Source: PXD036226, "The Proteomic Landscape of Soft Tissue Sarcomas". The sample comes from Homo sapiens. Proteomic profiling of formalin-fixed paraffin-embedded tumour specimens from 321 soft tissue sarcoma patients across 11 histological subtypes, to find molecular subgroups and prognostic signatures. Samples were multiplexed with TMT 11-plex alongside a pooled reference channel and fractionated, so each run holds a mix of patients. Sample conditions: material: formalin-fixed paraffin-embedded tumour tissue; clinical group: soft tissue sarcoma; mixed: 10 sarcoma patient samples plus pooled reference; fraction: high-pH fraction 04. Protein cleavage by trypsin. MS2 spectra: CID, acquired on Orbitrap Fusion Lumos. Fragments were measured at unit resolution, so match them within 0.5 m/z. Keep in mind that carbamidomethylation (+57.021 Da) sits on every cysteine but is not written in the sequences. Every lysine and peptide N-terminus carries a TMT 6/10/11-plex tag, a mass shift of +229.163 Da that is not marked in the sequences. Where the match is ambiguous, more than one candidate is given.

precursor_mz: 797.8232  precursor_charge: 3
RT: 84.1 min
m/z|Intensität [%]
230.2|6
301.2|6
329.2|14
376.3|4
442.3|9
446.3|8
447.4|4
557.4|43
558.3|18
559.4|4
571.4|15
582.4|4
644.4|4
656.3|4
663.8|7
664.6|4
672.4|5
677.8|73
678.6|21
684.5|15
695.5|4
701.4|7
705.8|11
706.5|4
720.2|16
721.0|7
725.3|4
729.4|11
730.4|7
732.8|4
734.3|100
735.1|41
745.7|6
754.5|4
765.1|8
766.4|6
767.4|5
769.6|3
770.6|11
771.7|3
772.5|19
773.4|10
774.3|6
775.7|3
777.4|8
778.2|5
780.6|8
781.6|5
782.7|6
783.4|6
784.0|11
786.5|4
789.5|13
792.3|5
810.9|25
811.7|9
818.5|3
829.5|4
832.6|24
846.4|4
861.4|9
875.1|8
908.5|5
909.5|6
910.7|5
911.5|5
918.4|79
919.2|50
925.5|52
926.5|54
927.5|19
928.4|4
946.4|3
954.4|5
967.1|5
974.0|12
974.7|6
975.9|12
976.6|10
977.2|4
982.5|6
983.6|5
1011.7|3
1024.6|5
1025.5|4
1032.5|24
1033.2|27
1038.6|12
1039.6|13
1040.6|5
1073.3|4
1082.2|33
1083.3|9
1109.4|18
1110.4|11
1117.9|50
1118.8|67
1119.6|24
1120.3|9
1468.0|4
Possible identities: none found